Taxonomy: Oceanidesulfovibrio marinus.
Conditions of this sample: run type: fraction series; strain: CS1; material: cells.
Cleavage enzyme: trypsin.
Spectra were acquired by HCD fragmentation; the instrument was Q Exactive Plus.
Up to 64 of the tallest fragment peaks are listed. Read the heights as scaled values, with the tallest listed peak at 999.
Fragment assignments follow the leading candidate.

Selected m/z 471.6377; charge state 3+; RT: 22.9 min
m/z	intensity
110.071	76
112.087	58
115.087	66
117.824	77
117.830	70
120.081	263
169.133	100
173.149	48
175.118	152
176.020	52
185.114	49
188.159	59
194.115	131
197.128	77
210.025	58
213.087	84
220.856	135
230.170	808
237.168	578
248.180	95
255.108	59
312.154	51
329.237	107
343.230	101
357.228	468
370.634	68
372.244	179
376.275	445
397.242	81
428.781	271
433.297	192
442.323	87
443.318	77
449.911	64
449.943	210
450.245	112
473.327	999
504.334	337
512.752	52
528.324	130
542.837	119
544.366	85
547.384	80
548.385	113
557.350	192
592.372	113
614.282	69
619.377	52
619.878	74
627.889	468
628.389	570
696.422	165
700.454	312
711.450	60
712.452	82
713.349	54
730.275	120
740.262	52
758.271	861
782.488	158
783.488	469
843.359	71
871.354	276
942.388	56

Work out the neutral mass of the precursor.
In daltons, 1411.891, from (m/z − 1.00728) × 3.

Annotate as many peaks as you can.
y1 at 376.275 | y2 at 433.297 | y3 at 504.334 | y5 at 700.454 | y6^2 at 428.781 | y8^2 at 542.837 | b1 at 329.237 | b2 at 442.323 | b3 at 557.350 | b4^2 at 357.228 | b4-NH3 at 696.422 | b5-NH3^2 at 397.242 | immonium R-NH3 at 112.087 | whole tag at 230.170

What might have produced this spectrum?
[+229.1629]-VLDRPVAGK[+229.1629] (99%)

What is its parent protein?
Penicillin-binding protein 1A (DQK91_19885, A0A6P1ZC20), residues 670 to 678.